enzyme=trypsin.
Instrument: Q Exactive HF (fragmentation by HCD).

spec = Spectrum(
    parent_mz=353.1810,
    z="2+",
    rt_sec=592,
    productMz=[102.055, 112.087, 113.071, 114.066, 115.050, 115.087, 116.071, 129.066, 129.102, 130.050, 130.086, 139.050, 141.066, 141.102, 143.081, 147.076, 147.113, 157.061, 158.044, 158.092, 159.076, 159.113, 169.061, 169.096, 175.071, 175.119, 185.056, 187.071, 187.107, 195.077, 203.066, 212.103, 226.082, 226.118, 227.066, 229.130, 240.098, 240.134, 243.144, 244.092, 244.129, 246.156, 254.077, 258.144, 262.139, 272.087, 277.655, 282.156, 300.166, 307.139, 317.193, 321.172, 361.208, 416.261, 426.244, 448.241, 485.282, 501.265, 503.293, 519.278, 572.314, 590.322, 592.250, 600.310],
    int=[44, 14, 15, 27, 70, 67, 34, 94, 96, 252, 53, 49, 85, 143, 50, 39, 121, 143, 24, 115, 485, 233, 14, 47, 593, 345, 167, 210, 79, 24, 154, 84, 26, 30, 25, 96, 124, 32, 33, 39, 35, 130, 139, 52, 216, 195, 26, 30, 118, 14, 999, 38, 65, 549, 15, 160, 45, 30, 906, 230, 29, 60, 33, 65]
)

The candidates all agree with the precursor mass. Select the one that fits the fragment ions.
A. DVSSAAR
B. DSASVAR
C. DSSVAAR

The answer is C.

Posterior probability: 99%
Annotated peaks: 175.12 y1, 246.16 y2, 317.19 y3, 416.26 y4, 503.29 y5, 590.32 y6, 203.07 b2, 158.09 y1-NH3, 229.13 y2-NH3, 300.17 y3-NH3, 485.28 y5-H2O, 243.14 y5-H2O^2, 572.31 y6-H2O, 185.06 b2-H2O, 272.09 b3-H2O, 175.07 a2, 115.09 internal AA-CO, 143.08 internal AA, 159.11 internal SV-CO, 169.10 internal SV-H2O, 187.11 internal SV, 240.13 internal SVA-H2O, 258.14 internal SVA, 112.09 R-NH3 immonium